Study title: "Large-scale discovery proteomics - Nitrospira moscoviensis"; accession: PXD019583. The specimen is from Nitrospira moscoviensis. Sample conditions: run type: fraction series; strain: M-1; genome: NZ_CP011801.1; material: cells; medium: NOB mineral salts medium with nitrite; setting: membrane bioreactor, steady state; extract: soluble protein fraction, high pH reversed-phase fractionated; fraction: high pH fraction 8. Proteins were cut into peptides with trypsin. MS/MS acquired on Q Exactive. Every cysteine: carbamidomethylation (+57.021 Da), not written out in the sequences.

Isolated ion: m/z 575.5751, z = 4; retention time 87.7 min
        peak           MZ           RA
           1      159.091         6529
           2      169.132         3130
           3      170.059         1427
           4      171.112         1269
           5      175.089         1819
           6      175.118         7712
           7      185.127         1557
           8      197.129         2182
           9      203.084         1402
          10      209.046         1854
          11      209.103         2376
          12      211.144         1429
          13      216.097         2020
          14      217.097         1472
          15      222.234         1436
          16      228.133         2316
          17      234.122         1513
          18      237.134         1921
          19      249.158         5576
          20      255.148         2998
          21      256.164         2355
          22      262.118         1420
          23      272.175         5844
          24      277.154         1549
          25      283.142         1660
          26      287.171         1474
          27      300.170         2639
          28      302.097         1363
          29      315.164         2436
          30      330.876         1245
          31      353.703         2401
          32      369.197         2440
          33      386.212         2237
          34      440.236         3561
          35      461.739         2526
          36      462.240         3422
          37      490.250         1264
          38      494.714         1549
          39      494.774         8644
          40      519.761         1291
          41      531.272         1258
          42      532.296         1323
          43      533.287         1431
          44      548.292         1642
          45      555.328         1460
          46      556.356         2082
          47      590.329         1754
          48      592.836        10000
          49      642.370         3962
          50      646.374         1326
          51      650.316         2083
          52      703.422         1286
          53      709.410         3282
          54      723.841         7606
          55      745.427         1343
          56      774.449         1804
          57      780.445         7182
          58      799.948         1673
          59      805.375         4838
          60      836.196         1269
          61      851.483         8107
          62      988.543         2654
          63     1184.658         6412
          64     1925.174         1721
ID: WLAALFSGAVVPVHAAGLVAGHR
Chance of being right: 0.99
Formula: C108H167N31O25
Calculated mass: 2298.2749 Da
Precursor error: -1.6 ppm
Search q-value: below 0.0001
From protein: Glycine--tRNA ligase beta subunit (glyS, A0A0K2GG37)
Species: Nitrospira moscoviensis
Neutral mass: 2298.271 Da
Ion assignments:
159.091  imm(W)
169.132  int VP-CO
171.112  int AV
175.118  y1
185.127  int LA
197.129  int VP
209.103  int HA
216.097  int SGA
228.133  int GAV
237.134  int VH
256.164  int LAA
272.175  a2
300.170  b2
315.164  int SGAV
369.197  y3
440.236  y4
494.774  y10++
555.328  b5
592.836  y12++
642.370  y13++
709.410  y7
780.445  y8
851.483  y9
988.543  y10
1184.658  y12